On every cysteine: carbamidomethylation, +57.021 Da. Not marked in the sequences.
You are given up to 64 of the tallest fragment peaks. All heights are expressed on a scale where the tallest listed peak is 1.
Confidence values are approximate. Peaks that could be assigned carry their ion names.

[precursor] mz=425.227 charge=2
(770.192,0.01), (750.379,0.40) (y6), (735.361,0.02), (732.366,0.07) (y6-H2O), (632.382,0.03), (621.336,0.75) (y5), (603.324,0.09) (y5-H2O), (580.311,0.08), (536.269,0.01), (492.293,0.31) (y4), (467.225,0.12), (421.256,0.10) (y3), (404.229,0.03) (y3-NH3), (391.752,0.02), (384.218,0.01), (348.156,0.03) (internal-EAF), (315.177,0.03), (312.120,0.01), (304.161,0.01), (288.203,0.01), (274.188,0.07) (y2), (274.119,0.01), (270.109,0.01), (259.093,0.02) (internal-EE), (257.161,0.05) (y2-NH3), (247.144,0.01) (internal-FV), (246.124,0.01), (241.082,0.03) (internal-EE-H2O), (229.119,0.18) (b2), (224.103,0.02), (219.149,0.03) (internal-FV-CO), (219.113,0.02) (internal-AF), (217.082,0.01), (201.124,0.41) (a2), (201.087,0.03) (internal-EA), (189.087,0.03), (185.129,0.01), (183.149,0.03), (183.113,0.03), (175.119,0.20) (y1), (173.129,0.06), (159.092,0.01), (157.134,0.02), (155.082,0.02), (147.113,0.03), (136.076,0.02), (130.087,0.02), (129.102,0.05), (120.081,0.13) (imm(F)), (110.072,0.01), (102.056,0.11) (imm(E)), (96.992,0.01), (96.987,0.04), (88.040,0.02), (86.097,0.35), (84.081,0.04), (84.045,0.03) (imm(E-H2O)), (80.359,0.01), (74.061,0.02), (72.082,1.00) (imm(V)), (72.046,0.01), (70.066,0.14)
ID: VEEAFVR (confident)
Modified residues: none
Elemental formula: C38H60N10O12
Monoisotopic mass: 848.4392 Da
Share of listed intensity explained: 74%
Backbone bonds with an ion: 6 of 6
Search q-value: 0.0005
Observed mass: 848.439 Da

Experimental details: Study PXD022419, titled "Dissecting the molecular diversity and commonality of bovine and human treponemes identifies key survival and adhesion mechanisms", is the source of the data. The sample: organism: Treponema phagedenis; material: cell pellet. enzyme=trypsin. Mass spectrometer used: Q Exactive.